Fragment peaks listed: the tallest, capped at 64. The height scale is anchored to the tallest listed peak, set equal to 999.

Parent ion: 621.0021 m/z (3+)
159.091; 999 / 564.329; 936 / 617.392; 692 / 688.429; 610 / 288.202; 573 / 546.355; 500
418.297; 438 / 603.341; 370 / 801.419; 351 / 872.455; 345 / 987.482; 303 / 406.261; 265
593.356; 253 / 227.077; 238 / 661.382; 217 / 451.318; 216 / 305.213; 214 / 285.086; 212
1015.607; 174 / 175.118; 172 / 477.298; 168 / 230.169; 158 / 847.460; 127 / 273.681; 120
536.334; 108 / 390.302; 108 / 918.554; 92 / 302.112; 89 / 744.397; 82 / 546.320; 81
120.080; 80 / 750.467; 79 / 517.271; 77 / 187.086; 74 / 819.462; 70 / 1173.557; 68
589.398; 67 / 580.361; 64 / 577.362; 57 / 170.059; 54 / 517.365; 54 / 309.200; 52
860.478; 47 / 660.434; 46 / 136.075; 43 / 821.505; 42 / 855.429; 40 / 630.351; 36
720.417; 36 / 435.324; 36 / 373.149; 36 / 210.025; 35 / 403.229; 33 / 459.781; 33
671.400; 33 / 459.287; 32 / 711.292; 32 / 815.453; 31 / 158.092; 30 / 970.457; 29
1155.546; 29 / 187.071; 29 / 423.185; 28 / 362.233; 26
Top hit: [TMTpro]-LQAAWDAGNLNDIR
Match probability: 0.99
Formula: C75[13C]7H130N22[15N]2O25 | Error: +1.6 ppm | Cleavages seen: 13 of 13 | Order not shown by the fragments: none
Identified fragments: 158.09 (y1-NH3) | 159.09 (imm W) | 175.12 (y1) | 187.07 (internal DA) | 288.20 (y2) | 302.11 (internal WD) | 305.21 (tag ion) | 373.15 (internal AWD) | 390.30 (a1) | 403.23 (y3) | 418.30 (b1) | 517.27 (y4) | 546.36 (b2) | 589.40 (a3) | 617.39 (b3) | 630.35 (y5) | 660.43 (a4) | 671.40 (b4-NH3) | 688.43 (b4) | 744.40 (y6) | 801.42 (y7) | 855.43 (y8-NH3) | 872.46 (y8) | 970.46 (y9-NH3) | 987.48 (y9) | 1155.55 (y10-H2O) | 1173.56 (y10)

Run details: Digestion protease: trypsin. The spectra were recorded on Orbitrap Exploris 480. Fragments with a clear isotope pattern were recalculated as singly charged ions.